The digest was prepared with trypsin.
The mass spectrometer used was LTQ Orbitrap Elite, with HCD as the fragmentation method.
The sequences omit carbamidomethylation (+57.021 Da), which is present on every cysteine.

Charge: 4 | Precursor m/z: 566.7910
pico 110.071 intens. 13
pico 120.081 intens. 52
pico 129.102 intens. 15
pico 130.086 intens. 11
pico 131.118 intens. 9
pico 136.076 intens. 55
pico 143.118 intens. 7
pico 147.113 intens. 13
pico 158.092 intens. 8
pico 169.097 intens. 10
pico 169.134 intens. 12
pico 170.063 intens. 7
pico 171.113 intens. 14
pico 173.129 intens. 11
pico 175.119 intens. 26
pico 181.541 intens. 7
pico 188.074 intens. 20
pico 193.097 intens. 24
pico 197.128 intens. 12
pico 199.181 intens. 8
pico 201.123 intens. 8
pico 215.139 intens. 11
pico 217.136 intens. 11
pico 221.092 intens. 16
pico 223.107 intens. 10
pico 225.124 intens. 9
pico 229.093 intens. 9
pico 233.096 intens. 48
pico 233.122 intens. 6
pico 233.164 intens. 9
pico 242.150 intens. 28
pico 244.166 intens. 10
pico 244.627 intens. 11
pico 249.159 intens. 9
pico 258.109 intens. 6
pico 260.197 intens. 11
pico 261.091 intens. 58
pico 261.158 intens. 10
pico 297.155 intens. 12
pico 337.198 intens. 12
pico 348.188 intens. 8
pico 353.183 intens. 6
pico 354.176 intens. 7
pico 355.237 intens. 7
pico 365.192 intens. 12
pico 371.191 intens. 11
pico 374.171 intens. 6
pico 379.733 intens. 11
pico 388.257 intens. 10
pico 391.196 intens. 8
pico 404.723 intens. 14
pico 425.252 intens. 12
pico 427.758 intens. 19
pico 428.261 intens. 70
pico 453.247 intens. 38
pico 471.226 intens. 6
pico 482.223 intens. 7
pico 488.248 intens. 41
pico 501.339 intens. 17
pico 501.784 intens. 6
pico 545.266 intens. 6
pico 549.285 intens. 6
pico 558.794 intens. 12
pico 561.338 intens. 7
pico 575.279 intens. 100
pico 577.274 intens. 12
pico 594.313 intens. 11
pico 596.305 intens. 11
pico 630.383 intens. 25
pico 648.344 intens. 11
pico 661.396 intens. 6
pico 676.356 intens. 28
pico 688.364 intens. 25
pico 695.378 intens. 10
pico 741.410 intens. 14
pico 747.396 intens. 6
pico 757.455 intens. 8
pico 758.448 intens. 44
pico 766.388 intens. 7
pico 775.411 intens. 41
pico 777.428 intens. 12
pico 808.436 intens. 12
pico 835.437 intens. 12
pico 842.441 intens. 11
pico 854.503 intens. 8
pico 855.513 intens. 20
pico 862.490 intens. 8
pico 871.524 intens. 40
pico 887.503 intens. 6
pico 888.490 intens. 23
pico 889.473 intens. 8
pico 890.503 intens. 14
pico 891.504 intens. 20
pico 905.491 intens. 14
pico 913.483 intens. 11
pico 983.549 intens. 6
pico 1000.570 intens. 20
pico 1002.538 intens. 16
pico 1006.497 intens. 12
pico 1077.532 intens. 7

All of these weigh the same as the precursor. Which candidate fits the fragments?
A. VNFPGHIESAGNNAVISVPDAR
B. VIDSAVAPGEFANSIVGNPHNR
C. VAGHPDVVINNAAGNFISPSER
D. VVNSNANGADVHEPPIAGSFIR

Candidate C. Per candidate, the matched b and y ions number 1 for A, 1 for B, 17 for C and 1 for D.

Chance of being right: 99%
What each peak is:
y5 575.279
Imm-F 120.081
b8 775.411
y4 488.248
y1 175.119
y6 688.364
b9 888.490
b10 1002.538
b2 171.113
Imm-H 110.071
y9 1006.497
b6 577.274
a4 337.198
b11²⁺ 558.794
y7 835.437
b4 365.192
y4²⁺ 244.627
b12²⁺ 594.313
y3 391.196
y1-NH3 158.092
a2 143.118
y10 1077.532
y4-NH3 471.226
y3-NH3 374.171
Probably mixed in: MELQEIQLK/2 at m/z 566.31, with y1 147.113, y2 260.197, b2 261.091, y3 388.257, y4 501.339, y5 630.383, y7 871.524, y8 1000.570